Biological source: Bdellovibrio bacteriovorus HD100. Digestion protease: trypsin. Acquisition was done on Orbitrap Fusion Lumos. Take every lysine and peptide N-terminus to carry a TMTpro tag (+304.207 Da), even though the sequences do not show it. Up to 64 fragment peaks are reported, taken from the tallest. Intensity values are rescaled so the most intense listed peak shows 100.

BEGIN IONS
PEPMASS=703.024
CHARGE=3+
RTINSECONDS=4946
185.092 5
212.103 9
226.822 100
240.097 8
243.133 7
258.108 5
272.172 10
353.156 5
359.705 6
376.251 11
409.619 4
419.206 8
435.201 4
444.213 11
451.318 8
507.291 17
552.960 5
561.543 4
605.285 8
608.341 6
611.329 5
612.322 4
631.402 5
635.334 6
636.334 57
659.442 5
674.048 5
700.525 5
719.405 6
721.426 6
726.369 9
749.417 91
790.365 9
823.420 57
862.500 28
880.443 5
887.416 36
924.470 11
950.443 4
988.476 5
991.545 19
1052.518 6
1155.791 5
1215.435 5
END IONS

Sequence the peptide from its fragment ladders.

Precursor neutral mass is 2106.050 Da (m/z 703.024, charge state 3+).

Beginning at water plus a proton (19.018), read the y ions from the C-terminus:
y2 272.172: +253.154 = possibly P + R (order not shown)
y3 419.206: +147.034 = M(+15.99)
y4 605.285: +186.079 = W
y6 790.365: +185.080 = possibly A + N, or G + Q (order not shown)
y7 887.416: +97.051 = P
Last y ion to MH+: 1219.64 = an unassigned stretch

Series: b; read from: N-terminus; start: a proton (1.007):
b1 376.251: +375.244 = A with the terminal +304.21
b2 507.291: +131.040 = M
b3 636.334: +129.043 = E
b4 749.417: +113.083 = L/I
b5 862.500: +113.083 = L/I
b6 991.545: +129.045 = E

Given the precursor mass, the b ion at 991.545 and the y ion at 887.416 break bonds that are 229.10 apart: possibly Q + T (order not shown)

Combined: AMELLE<gap 229.10>P<gap 185.080>WM(+15.99)<gap 253.154>. These steps give only the mass of each gap. L is written for L/I.

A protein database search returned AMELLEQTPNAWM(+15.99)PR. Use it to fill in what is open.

229.10: QT, 229.106 by calculation
185.080: NA, 185.080 by calculation
253.154: PR, 253.154 by calculation
Peptide mass: 2106.056 Da (calculated).

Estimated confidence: confident
Marked peaks:
- 272.172: y2+
- 419.206: y3+
- 605.285: y4+
- 790.365: y6+
- 887.416: y7+
- 444.213: y7++
- 376.251: b1+
- 507.291: b2+
- 636.334: b3+
- 749.417: b4+
- 862.500: b5+
- 991.545: b6+
- 612.322: y5-CH4SO+
- 726.369: y6-CH4SO+
- 823.420: y7-CH4SO+
- 924.470: y8-CH4SO+
- 608.341: a3+
- 721.426: a4+
- 212.103: int(PN)
- 240.097: int(EQ-H2O)
- 243.133: int(EL)
- 258.108: int(EQ)